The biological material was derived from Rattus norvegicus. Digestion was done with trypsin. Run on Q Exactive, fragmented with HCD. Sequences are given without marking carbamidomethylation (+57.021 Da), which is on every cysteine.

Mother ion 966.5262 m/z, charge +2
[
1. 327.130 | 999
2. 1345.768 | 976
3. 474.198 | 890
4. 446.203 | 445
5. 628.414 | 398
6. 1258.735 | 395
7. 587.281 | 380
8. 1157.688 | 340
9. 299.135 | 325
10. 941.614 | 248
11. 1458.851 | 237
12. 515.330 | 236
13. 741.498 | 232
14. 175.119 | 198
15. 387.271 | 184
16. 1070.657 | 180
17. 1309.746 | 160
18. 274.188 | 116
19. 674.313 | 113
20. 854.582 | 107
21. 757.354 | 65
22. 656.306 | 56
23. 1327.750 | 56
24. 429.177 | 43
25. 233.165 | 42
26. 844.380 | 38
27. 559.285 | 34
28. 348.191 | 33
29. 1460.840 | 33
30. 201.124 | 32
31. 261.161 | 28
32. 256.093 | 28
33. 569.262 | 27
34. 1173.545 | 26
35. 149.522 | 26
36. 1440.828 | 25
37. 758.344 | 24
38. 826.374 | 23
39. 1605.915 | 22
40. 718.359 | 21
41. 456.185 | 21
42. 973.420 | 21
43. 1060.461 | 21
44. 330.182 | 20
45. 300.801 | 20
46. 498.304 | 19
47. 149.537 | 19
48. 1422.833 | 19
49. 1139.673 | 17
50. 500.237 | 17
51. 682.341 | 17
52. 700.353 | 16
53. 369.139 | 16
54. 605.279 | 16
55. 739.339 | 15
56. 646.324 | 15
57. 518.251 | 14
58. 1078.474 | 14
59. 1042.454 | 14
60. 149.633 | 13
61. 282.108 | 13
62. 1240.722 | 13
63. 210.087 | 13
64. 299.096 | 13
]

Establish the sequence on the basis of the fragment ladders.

The precursor appears at m/z 966.5262 with charge 2+; its neutral mass is 1931.038 Da.

With water plus a proton (19.018) as the starting point, the y ladder from the C-terminus reads:
y1 175.119: +156.101 = R
y2 274.188: +99.069 = V
y3 387.271: +113.083 = L/I
y4 515.330: +128.059 = Q
y5 628.414: +113.084 = L/I
y6 741.498: +113.084 = L/I
y7 854.582: +113.084 = L/I
y8 941.614: +87.032 = S
y9 1070.657: +129.043 = E
y10 1157.688: +87.031 = S
y11 1258.735: +101.047 = T
y12 1345.768: +87.033 = S
y13 1458.851: +113.083 = L/I
y14 1605.915: +147.064 = F
From: last y ion; to: whole peptide (MH+); difference: 326.13 = perhaps Y + Y

b ladder, starting at 1.007 for a proton, read from the N-terminus:
b 256.093: +255.086 = a stretch that the mass alone does not identify
b 327.130: +71.037 = A
b 474.198: +147.068 = F
b 587.281: +113.083 = L/I
b 674.313: +87.032 = S
b 1078.474: +404.161 = a stretch that the mass alone does not identify

Together the steps give {255.086}AFLSTSESLLLQLVR, with each open stretch written as its mass. Leu and Ile weigh the same, so both are written L.

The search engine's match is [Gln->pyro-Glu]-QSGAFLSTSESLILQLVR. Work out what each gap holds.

255.086: [Gln->pyro-Glu]-QSG, 255.086 by calculation
Whole peptide: calculated 1931.036 Da, measured 1931.038.

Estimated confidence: secure
Interpreted peaks:
175.119 → y1
201.124 → int LS
233.165 → int FL-CO
256.093 → b3
261.161 → int FL
274.188 → y2
299.135 → a4
327.130 → b4
330.182 → int FLS-H2O
348.191 → int FLS
387.271 → y3
446.203 → a5
456.185 → b5-H2O
474.198 → b5
498.304 → y4-NH3
515.330 → y4
559.285 → a6
587.281 → b6
628.414 → y5
656.306 → b7-H2O
674.313 → b7
741.498 → y6
757.354 → b8-H2O
844.380 → b9-H2O
854.582 → y7
941.614 → y8
973.420 → b10-H2O
1060.461 → b11-H2O
1070.657 → y9
1078.474 → b11
1139.673 → y10-H2O
1157.688 → y10
1173.545 → b12-H2O
1240.722 → y11-H2O
1258.735 → y11
1327.750 → y12-H2O
1345.768 → y12
1440.828 → y13-H2O
1458.851 → y13
1605.915 → y14